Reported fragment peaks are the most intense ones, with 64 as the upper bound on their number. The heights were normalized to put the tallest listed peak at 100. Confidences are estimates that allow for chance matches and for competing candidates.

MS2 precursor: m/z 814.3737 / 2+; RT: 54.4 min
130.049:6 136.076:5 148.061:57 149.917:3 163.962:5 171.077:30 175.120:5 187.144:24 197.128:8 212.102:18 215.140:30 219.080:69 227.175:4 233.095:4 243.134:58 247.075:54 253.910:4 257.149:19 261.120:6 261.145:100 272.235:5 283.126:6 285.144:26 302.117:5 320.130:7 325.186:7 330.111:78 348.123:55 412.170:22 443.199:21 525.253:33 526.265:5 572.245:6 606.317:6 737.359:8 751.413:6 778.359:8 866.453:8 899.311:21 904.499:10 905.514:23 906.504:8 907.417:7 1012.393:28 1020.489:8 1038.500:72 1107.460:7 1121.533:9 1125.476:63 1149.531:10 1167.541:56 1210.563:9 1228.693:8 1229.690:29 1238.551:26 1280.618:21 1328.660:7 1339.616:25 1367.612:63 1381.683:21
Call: DMTLEGDDLILEIE, carrying a sodium ion in place of a proton (+21.982 Da) at an undetermined site
Match probability: 90%
Other contenders: n/a
Species: Homo sapiens | Measured neutral mass: 1626.733 Da
Ion assignments:
130.049,y1-H2O
148.061,y1
187.144,internal TL-CO
197.128,internal TL-H2O
215.140,internal TL
219.080,a2
227.175,internal LI
233.095,internal MT
243.134,y2-H2O
247.075,b2
261.145,y2
320.130,a3
330.111,b3-H2O
348.123,b3
443.199,b4-H2O
572.245,b5-H2O
866.453,y7
899.311,b8
1012.393,b9
1020.489,y9-H2O
1038.500,y9
1107.460,b10-H2O
1125.476,b10
1149.531,y10-H2O
1167.541,y10
1210.563,a11
1238.551,b11
1280.618,y11
1339.616,a12
1367.612,b12
1381.683,y12

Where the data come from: The sample is from Homo sapiens. Conditions of this sample: strain: HepG2; material: cells; genotype: overexpression of Flag/SBP-tagged PHF2; extract: streptavidin affinity pull-down; treatment: bait: Flag/SBP-PHF2. Peptides were produced with trypsin as the protease. Instrument and fragmentation method: Q Exactive, HCD.